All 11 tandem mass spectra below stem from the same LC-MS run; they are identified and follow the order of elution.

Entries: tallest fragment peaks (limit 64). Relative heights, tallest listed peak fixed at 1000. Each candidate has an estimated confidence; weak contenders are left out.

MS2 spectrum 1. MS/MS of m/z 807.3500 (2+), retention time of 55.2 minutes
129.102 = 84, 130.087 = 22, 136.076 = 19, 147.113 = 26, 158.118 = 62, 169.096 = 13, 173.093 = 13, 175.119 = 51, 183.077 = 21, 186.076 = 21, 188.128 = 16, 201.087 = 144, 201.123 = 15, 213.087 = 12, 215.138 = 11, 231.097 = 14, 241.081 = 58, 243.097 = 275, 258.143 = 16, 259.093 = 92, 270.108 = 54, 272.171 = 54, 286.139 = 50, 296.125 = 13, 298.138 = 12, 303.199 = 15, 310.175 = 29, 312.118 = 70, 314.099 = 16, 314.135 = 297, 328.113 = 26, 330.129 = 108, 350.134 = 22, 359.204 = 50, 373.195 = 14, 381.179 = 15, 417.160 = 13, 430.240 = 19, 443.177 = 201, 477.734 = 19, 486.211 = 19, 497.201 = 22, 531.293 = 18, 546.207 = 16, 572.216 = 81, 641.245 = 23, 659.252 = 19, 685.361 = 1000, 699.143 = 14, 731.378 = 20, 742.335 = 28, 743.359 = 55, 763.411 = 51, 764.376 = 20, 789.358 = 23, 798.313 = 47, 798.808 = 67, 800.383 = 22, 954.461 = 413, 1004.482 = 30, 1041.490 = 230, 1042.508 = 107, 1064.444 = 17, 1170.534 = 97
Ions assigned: {"y7": 685.361, "y10": 954.461, "internal ESP": 314.135, "y11": 1041.490, "internal EESP": 443.177, "internal EA": 201.087, "internal EAE": 330.129, "y12": 1170.534, "internal EE": 259.093, "internal EAE-H2O": 312.118, "internal EE-H2O": 241.081, "y2": 272.171, "internal PGD": 270.108, "y1": 175.119, "y3": 359.204, "y8": 800.383, "internal EA-H2O": 183.077, "y10²⁺": 477.734, "y4": 430.240, "y5": 531.293, "internal EE-CO": 231.097, "internal TA": 173.093, "internal AEES": 417.160, "internal ESP-H2O": 296.125, "internal DP": 213.087}
First choice: [+43.0058]-AEAEESPGDPGTASPR (99%)
Calculated monoisotopic mass: 1612.6965 Da | Explained intensity: 68%

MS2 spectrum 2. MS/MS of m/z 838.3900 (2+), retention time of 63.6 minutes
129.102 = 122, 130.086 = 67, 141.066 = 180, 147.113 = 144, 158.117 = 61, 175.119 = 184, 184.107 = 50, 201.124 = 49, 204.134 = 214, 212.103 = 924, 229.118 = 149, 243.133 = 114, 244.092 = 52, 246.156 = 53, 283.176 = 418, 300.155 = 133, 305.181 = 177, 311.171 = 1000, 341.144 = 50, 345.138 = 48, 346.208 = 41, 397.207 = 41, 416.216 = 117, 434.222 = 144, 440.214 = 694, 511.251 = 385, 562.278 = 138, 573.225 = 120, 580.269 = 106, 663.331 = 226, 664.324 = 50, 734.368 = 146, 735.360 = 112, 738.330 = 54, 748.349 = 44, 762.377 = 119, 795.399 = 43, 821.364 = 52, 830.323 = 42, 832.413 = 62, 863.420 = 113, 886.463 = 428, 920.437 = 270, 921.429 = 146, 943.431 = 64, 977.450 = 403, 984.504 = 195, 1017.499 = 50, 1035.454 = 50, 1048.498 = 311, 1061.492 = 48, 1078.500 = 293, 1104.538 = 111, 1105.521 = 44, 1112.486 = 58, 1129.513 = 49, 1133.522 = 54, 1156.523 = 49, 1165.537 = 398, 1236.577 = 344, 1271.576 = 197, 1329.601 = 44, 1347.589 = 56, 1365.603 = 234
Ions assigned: {"b3": 311.171, "b2": 212.103, "b4": 440.214, "a3": 283.176, "y10": 977.450, "y12": 1165.537, "b5": 511.251, "y13": 1236.577, "y11": 1078.500, "y9": 920.437, "y14": 1365.603, "y6": 663.331, "y2": 204.134, "b1": 141.066, "y3": 305.181, "internal VE": 229.118, "y7": 734.368, "y1": 147.113, "y4": 434.222, "y5": 562.278, "internal AVE": 300.155, "y1-H2O": 129.102, "y4-H2O": 416.216, "b6-H2O": 580.269, "y1-NH3": 130.086, "y14-H2O": 1347.589, "internal GGE": 244.092, "a2": 184.107, "internal VE-CO": 201.124, "internal TGGE": 345.138}
First choice: [+43.0058]-PAVEASTGGEATQETGK (99%)
Calculated monoisotopic mass: 1674.7697 Da | Explained intensity: 70%

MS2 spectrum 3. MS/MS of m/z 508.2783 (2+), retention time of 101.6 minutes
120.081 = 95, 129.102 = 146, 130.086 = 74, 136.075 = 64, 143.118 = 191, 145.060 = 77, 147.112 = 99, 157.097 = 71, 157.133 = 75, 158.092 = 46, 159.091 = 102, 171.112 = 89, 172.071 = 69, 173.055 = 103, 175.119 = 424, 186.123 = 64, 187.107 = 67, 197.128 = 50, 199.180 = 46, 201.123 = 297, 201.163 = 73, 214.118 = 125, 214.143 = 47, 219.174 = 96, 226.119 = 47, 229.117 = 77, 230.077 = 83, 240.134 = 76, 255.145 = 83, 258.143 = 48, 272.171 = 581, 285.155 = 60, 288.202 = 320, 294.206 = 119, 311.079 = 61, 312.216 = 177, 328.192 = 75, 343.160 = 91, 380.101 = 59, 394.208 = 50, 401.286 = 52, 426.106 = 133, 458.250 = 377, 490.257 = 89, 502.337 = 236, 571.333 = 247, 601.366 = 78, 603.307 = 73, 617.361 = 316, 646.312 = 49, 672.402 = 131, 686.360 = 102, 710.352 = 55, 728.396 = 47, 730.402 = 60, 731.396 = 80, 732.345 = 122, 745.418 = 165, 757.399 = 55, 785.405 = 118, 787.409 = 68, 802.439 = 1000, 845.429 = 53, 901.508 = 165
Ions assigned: {"y7": 802.439, "y1": 175.119, "y2": 288.202, "y5": 617.361, "y4": 502.337, "y6": 745.418, "y8": 901.508, "b2": 214.118, "a2": 186.123, "internal VGQ": 285.155, "y3": 401.286, "y6-NH3": 728.396, "y1-NH3": 158.092}
First choice: [+43.0058]-AVGQDTLLR (99%)
Calculated monoisotopic mass: 1014.5458 Da | Explained intensity: 36%

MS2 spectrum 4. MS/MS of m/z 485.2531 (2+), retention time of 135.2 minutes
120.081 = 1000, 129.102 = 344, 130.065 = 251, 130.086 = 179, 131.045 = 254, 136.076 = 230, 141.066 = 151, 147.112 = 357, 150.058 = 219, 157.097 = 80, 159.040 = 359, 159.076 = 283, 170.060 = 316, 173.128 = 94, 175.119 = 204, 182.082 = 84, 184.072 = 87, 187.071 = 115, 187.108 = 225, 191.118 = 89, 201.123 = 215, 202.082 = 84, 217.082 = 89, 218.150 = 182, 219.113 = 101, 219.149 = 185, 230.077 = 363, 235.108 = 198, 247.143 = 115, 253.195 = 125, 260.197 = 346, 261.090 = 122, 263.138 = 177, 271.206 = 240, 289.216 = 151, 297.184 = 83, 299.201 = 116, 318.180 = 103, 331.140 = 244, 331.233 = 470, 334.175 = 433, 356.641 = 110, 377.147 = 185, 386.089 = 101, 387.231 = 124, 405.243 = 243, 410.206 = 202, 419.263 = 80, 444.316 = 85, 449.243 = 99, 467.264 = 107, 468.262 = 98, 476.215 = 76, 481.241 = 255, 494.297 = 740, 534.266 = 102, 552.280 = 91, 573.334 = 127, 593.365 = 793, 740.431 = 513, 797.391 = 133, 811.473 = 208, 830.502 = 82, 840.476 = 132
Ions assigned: {"immonium F": 120.081, "y5": 593.365, "y4": 494.297, "y6": 740.431, "y3": 331.233, "internal VYA": 334.175, "b2": 230.077, "b1": 159.040, "y1": 147.112, "y2": 260.197, "y1-H2O": 129.102, "internal AFVY": 481.241, "a1": 131.045, "immonium Y": 136.076, "y7": 811.473, "internal FVY": 410.206, "internal YA": 235.108, "internal FV-CO": 219.149, "b3": 377.147, "y1-NH3": 130.086, "internal VY": 263.138, "internal FV": 247.143, "internal AFV": 318.180, "internal AF": 219.113, "internal AF-CO": 191.118, "a2": 202.082, "y5²⁺": 297.184, "b4": 476.215}
First choice: [+43.0058]-DAFVYAIK (99%)
Calculated monoisotopic mass: 968.4967 Da | Explained intensity: 61%

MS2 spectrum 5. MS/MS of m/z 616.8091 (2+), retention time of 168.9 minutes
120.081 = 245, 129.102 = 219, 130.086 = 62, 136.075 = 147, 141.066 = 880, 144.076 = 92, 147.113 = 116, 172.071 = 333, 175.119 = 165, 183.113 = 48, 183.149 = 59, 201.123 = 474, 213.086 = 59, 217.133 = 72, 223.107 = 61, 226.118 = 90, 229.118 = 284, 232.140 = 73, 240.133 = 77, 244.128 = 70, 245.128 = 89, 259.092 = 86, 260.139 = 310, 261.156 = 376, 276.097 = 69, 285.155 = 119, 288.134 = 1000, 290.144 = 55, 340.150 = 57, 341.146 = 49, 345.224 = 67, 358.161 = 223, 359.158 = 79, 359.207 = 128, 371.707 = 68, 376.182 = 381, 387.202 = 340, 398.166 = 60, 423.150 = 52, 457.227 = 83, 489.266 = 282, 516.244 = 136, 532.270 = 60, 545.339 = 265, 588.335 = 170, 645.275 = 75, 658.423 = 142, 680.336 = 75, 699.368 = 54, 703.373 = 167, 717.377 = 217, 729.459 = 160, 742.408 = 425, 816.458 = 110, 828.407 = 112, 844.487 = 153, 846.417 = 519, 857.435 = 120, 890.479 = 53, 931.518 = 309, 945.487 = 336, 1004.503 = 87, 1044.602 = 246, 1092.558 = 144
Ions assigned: {"b2": 288.134, "b1": 141.066, "y7": 846.417, "internal VE-CO": 201.123, "y3": 376.182, "y2": 261.156, "b3": 387.202, "y8": 945.487, "a2": 260.139, "internal VE": 229.118, "y4": 489.266, "immonium F": 120.081, "internal VEE": 358.161, "y1-H2O": 129.102, "y6": 717.377, "y5": 588.335, "y9": 1092.558, "b4": 516.244, "a3": 359.207, "b7": 857.435, "y1": 147.113, "y7-H2O": 828.407, "internal EE": 259.092, "internal VEEV": 457.227, "y3-NH3": 359.158, "y2-NH3": 244.128, "y1-NH3": 130.086, "internal VEE-H2O": 340.150, "y6-H2O": 699.368}
First choice: [+43.0058]-PFVEEVIDNK (99%)
Calculated monoisotopic mass: 1231.6085 Da | Explained intensity: 64%

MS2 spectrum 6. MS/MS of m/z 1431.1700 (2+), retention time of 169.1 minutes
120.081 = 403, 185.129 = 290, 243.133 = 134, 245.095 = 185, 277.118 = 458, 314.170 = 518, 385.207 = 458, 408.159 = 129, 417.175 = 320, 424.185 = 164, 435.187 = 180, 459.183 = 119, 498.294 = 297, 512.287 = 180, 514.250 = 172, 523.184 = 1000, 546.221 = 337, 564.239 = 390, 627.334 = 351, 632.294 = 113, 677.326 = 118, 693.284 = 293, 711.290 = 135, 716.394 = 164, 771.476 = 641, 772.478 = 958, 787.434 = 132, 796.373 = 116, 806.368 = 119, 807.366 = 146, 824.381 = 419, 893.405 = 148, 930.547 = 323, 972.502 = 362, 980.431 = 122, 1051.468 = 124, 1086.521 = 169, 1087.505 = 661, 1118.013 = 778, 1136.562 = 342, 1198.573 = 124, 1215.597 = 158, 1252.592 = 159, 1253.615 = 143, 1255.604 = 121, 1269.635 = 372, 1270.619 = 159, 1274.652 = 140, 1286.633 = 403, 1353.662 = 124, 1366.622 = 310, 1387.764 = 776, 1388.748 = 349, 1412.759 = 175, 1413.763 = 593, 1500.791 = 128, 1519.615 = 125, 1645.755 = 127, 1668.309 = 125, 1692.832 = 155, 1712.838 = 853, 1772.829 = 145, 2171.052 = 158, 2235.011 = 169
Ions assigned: {"internal PM[+15.9949]YD": 523.184, "y16": 1712.838, "y20²⁺": 1118.013, "b3": 314.170, "b4": 385.207, "y12": 1286.633, "y9": 972.502, "b6": 627.334, "b5": 498.294, "b2": 185.129, "y20": 2235.011, "y6": 716.394, "y11": 1215.597, "y7": 787.434, "internal PM[+15.9949]Y": 408.159, "y14": 1500.791, "y11-NH3": 1198.573}
First choice: ALEALEPM[+15.9949]YDPDTLAQDANAAQQELK (90%)
Calculated monoisotopic mass: 2860.3437 Da | Explained intensity: 34%

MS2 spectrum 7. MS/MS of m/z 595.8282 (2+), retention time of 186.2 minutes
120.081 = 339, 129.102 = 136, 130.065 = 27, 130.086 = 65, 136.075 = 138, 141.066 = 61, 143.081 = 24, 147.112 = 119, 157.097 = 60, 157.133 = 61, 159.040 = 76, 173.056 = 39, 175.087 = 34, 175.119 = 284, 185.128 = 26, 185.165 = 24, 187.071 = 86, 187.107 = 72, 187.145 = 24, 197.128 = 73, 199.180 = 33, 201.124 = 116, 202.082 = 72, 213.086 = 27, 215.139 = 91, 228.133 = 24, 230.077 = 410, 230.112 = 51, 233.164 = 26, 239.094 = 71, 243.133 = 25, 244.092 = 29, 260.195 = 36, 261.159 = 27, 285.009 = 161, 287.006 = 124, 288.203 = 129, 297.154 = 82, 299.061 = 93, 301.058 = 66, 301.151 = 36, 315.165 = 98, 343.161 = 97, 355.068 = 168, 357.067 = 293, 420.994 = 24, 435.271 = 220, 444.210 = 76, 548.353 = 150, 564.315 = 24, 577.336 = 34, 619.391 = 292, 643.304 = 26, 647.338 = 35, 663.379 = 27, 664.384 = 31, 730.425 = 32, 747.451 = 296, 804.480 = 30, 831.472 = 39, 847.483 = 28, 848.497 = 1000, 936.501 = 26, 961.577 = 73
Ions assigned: {"y7": 848.497, "b2": 230.077, "immonium F": 120.081, "y6": 747.451, "y5": 619.391, "y1": 175.119, "y3": 435.271, "y4": 548.353, "y2": 288.203, "a3": 315.165, "b3": 343.161, "internal IT": 215.139, "b4": 444.210, "b1": 159.040, "y8": 961.577, "internal IT-H2O": 197.128, "a2": 202.082, "internal AI-CO": 157.133, "internal TQ": 230.112, "y7-NH3": 831.472, "internal TQA": 301.151, "y6-NH3": 730.425, "internal LF": 261.159, "b6": 643.304, "internal AI": 185.128, "internal LF-CO": 233.164, "internal IT-CO": 187.145}
First choice: [+43.0058]-DAITQALFLR (99%)
Calculated monoisotopic mass: 1189.6455 Da | Explained intensity: 62%

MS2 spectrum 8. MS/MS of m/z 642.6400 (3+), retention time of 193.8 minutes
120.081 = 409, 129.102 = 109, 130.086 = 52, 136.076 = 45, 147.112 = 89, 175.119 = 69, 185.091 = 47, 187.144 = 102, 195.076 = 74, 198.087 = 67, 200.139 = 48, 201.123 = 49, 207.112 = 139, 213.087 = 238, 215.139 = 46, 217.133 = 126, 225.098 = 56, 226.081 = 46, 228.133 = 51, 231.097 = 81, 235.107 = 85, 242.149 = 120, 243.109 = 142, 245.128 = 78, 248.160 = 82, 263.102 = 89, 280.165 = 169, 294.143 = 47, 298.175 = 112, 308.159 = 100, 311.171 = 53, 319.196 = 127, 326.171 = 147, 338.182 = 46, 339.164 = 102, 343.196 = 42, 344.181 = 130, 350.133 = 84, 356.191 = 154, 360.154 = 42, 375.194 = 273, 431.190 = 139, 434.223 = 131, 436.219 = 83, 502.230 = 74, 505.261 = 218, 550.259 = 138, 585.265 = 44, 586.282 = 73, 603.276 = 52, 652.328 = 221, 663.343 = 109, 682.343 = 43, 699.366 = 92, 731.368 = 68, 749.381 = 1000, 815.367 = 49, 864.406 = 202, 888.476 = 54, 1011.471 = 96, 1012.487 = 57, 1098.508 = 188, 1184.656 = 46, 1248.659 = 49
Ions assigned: {"y7": 749.381, "immonium F": 120.081, "y7²⁺": 375.194, "internal DP": 213.087, "y6": 652.328, "y5": 505.261, "y8": 864.406, "y10": 1098.508, "internal IQN": 356.191, "internal QN": 243.109, "internal SF-CO": 207.112, "internal DPFA": 431.190, "y4": 434.223, "y3": 319.196, "internal PF-CO": 217.133, "internal IQ": 242.149, "y1-H2O": 129.102, "internal TI-CO": 187.144, "y9": 1011.471, "y1": 147.112, "internal FD": 263.102, "internal SF": 235.107, "internal SFD": 350.133, "y2": 248.160, "internal PF": 245.128, "internal PFADA": 502.230, "y7-H2O": 731.368, "y1-NH3": 130.086, "internal PFADAT": 603.276, "internal NL": 228.133, "internal NL-CO": 200.139, "internal DP-CO": 185.091, "internal TI": 215.139, "internal TIQ": 343.196, "internal FDP": 360.154}
First choice: [+43.0058]-STIQNLQSFDPFADATK (99%)
Calculated monoisotopic mass: 1924.9167 Da | Explained intensity: 70%

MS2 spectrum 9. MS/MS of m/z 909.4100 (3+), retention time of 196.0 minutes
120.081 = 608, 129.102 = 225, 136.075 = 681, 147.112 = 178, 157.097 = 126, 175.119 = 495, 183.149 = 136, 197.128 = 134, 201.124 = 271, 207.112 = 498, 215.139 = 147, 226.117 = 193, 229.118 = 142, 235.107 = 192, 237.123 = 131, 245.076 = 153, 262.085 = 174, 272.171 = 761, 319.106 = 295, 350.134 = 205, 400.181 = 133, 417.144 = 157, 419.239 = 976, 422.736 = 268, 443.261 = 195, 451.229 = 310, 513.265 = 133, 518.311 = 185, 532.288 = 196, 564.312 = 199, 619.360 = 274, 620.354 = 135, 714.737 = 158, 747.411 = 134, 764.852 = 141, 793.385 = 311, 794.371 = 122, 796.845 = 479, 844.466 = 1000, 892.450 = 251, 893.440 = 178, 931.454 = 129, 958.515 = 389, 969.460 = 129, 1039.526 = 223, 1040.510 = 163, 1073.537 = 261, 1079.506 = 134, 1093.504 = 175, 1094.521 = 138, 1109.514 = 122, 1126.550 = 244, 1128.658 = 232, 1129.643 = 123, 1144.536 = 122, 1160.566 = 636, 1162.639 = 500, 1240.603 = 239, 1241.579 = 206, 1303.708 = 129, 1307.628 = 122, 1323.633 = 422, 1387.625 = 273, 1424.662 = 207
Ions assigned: {"y7": 844.466, "y3": 419.239, "y2": 272.171, "immonium Y": 136.075, "y10": 1160.566, "immonium F": 120.081, "a2": 207.112, "y1": 175.119, "y11": 1323.633, "y8": 958.515, "y5": 619.360, "internal TV": 201.124, "y7²⁺": 422.736, "y9": 1073.537, "b3": 350.134, "internal PQ": 226.117, "b2": 235.107, "y4": 518.311, "internal DE": 245.076, "internal LT": 215.139, "internal LT-H2O": 197.128, "y6": 747.411}
First choice: SFDEN[+0.9840]GFDYLLTYSDNPQTVFPR (98%)
Calculated monoisotopic mass: 2725.2184 Da | Explained intensity: 52%

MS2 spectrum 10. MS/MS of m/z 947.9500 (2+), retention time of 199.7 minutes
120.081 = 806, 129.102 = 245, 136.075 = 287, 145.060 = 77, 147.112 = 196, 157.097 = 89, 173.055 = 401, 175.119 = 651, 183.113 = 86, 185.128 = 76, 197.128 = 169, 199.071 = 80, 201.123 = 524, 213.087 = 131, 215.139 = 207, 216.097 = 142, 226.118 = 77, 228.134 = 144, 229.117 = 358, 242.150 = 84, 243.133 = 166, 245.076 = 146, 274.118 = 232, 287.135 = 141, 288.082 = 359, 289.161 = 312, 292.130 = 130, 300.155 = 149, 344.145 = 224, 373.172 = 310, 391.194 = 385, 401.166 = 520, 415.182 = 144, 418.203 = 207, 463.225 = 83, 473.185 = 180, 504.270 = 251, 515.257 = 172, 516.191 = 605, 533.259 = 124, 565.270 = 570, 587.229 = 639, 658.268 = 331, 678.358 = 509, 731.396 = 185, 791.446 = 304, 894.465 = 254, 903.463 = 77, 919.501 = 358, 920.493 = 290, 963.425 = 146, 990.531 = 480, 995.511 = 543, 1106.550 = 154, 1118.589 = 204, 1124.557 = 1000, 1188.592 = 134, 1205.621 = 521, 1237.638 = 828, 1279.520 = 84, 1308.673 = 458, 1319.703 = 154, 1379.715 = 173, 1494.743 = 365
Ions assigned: {"y9": 1124.557, "y10": 1237.638, "y1": 175.119, "b5": 587.229, "b4": 516.191, "y8": 995.511, "internal LS": 201.123, "b3": 401.166, "y11": 1308.673, "b1": 173.055, "y3": 391.194, "y13": 1494.743, "b2": 288.082, "internal DI": 229.117, "b6": 658.268, "a3": 373.172, "immonium Y": 136.075, "y7": 894.465, "y4": 504.270, "internal DID": 344.145, "internal IE-CO": 215.139, "y6": 731.396, "y12": 1379.715, "internal IE": 243.133, "y9-H2O": 1106.550, "internal IDA": 300.155, "internal NL": 228.134, "internal DIDA": 415.182, "y2-NH3": 287.135, "internal LS-H2O": 183.113, "a1": 145.060, "internal AI": 185.128}
First choice: [+43.0058]-EDIDAAIETYNLLSER (99%)
Calculated monoisotopic mass: 1893.8956 Da | Explained intensity: 60%

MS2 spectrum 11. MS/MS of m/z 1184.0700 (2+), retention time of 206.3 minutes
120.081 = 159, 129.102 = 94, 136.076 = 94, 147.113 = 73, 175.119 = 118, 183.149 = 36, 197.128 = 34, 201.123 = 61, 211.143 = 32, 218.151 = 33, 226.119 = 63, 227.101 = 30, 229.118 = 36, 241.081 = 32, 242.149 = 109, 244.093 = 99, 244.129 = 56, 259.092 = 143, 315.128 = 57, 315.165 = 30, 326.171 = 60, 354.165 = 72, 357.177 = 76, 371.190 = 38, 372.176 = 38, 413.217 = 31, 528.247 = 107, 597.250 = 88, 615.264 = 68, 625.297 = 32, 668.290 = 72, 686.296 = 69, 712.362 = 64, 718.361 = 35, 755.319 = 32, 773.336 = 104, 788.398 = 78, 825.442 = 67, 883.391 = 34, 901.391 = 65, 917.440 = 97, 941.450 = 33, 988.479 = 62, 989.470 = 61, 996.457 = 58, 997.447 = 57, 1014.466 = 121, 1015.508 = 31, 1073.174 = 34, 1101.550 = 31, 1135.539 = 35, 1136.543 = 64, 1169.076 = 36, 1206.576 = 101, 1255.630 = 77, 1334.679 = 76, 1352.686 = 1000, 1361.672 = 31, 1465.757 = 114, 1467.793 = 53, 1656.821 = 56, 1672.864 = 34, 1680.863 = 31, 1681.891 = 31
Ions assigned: {"y12": 1352.686, "immonium F": 120.081, "b2": 259.092, "b9": 1014.466, "y13": 1465.757, "internal IQ": 242.149, "internal PPAFD": 528.247, "b7": 773.336, "internal QD": 244.093, "y1-H2O": 129.102, "b5-H2O": 597.250, "y11": 1255.630, "internal IQD": 357.177, "y12-H2O": 1334.679, "y1": 147.113, "b6-H2O": 668.290, "b3-H2O": 354.165, "b6": 686.296, "b5": 615.264, "y7": 825.442, "b8": 901.391, "y6": 712.362, "y18-NH3²⁺": 989.470, "y2-NH3": 201.123, "b9-H2O": 996.457, "internal QDA": 315.128, "b9-NH3": 997.447, "internal EIQ": 371.190, "b3": 372.176, "internal LP-CO": 183.149, "internal DL": 229.118, "b8-H2O": 883.391, "y2": 218.151, "b7-H2O": 755.319, "internal LP": 211.143, "b2-H2O": 241.081, "internal PPAF": 413.217, "y15": 1680.863}
First choice: EEIQDASQLPPAFDLFEAFAK with an M+1 precursor (90%)
Calculated monoisotopic mass: 2365.1478 Da | Explained intensity: 72%

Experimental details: The material is from Homo sapiens. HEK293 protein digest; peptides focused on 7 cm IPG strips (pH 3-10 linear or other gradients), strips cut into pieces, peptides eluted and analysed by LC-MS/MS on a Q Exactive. The digest was prepared with trypsin. Frag. method: HCD.